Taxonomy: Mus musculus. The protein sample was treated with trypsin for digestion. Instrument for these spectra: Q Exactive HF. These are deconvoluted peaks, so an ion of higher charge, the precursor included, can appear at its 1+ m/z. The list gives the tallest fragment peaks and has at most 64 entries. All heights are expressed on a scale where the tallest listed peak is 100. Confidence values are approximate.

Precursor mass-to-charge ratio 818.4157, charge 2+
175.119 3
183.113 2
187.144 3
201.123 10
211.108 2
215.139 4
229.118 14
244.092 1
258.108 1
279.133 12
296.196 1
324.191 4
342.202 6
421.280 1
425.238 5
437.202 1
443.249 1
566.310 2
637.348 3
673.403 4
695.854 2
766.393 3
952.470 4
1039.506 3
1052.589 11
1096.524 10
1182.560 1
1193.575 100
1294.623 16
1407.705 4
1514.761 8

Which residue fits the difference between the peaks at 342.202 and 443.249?
The match is threonine (T): gap 101.047, residue mass 101.048.

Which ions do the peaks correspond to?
{"y1": 175.119, "y4": 566.310, "y5": 637.348, "y6": 766.393, "y7": 952.470, "y8": 1039.506, "y9": 1096.524, "y10": 1193.575, "y11": 1294.623, "y12": 1407.705, "b2": 229.118, "b3": 342.202, "b4": 443.249, "b2-18": 211.108, "b3-18": 324.191, "b4-18": 425.238, "a2": 201.123, "internal LT-28": 187.144, "internal LT": 215.139}

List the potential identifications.
EVLTPGSWEAFMLR (confidence 0.99)

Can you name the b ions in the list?
b2, b3 and b4.

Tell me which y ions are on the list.
y1, y4, y5, y6, y7, y8, y9, y10, y11 and y12.

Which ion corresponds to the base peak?
The peak at m/z 1193.575 is assigned to y10, which represents the last 10 residues (PGSWEAFMLR), charge 1+.

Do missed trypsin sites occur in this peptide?
No missed cleavages.